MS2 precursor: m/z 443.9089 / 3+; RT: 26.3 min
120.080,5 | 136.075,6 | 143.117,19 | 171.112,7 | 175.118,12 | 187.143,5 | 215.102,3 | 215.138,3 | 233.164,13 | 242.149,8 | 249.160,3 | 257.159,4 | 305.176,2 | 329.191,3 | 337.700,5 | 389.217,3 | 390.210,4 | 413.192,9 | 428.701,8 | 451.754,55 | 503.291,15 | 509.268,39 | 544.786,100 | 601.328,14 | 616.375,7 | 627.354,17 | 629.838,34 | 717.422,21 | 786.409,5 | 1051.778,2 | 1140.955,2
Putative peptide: AGIADVEIERTR [confident]
Formula: C55H96N18O20
Calculated mass: 1328.7048 Da
Precursor mass error: +0.0 ppm
Matched intensity: 69%
Bonds covered: 7 of 11
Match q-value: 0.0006
Taxon: Mycolicibacterium smegmatis
Precursor neutral mass: 1328.705 Da
Residues whose order the peaks leave open: V6-E7, I8-T11
Fragment assignments: 175.118 is y1 | 337.700 is y5++ | 451.754 is y7++ | 509.268 is y8++ | 544.786 is y9++ | 601.328 is y10++ | 629.838 is y11++ | 242.149 is b3 | 786.409 is y6-NH3 | 143.117 is internal-GI-CO | 171.112 is internal-GI | 215.102 is internal-DV

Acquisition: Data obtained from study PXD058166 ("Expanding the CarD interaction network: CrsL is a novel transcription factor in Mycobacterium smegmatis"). The sample analysed here came from Mycolicibacterium smegmatis. Sample conditions: material: cells; genotype: CarD-FLAG; treatment: anhydrotetracycline induction; dose: 1 ng/mL anhydrotetracycline; time: exponential phase (6 h); medium: Middlebrook 7H9 with 0.2% glycerol and 0.05% Tween 80; extract: anti-FLAG immunoprecipitation eluate. The protease here was trypsin. Run on Orbitrap Fusion Lumos, fragmented with HCD.